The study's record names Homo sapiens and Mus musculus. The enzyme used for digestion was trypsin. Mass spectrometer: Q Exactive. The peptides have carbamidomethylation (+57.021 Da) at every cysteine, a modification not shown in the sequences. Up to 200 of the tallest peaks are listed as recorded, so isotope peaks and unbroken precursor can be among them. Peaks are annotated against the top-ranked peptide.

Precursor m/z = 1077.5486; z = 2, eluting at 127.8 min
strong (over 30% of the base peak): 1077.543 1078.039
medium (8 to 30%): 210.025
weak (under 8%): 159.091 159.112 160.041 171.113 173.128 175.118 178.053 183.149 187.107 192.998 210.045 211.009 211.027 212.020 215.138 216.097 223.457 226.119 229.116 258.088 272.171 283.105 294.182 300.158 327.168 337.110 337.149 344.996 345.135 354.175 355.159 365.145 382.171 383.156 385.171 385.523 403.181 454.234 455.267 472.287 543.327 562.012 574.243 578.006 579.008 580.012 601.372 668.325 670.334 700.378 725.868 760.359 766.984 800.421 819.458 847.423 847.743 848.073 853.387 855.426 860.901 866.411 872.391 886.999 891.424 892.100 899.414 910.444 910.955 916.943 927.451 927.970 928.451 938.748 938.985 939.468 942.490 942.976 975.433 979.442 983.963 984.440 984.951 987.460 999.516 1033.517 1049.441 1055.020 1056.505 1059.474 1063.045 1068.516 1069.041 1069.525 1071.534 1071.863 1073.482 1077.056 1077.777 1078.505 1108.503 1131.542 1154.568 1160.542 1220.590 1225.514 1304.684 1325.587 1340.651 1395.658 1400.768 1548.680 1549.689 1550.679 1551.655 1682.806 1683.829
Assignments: y1 = 175.118, y4 = 472.287, y5 = 543.327, y7 = 819.458, y11 = 1304.684, b8 = 979.442, b9 = 1108.503, b14 = 1682.806, y4-NH3 = 455.267, y12-NH3 = 1400.768, y12-H2O++ = 700.378, p-NH3++ = 1069.041, p++ = 1077.543, p++ isotope = 1078.039
Peptide candidates:
1) SSRENYLEENLLYAPSLR - good, 90%
Mods: none
Theoretical neutral mass: 2153.0753 Da
Precursor mass error: +3.4 ppm
Bonds covered: 7 of 17
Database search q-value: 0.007
Observed mass: 2153.083 Da
Order not shown by the fragments: S1-L7, N10-L11, L12-Y13, P15-L17